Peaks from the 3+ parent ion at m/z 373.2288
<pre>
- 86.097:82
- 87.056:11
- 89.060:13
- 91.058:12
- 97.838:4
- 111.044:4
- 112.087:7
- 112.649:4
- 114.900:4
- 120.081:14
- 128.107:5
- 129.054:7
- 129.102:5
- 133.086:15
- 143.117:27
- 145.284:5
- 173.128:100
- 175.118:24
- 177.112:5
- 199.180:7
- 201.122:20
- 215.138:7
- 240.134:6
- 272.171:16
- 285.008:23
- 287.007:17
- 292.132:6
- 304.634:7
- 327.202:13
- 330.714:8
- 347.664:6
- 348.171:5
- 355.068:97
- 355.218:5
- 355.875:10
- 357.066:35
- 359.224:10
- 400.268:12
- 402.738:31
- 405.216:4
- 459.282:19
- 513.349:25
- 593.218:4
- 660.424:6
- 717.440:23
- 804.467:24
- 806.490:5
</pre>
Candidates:
1. SLLSGFLKPR (prob. 99%)
Mods: none
Elemental formula: C52H88N14O13
Bonds covered: 8 of 9
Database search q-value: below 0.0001
Protein match: D-3-phosphoglycerate dehydrogenase (BATR1942_09415, A0ABM5LY76)
Taxon: Bacillus atrophaeus
Precursor neutral mass: 1116.665 Da
Peaks accounted for:
86.097	Imm-L/I
112.087	Imm-R-NH3
120.081	Imm-F
173.128	a2
175.118	y1
201.122	b2
272.171	y2
292.132	int. SGF
330.714	y5++
359.224	y6++
400.268	y3
402.738	y7++
459.282	y8++
513.349	y4
660.424	y5
717.440	y6
804.467	y7

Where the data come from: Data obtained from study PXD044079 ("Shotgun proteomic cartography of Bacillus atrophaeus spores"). The biological material was derived from Bacillus atrophaeus ATCC 9372. Conditions of this sample: strain: ATCC 9372; material: spores; extract: SDS-PAGE single band, trypsin digest. Digest: trypsin. Mass spectrometer: Q Exactive HF.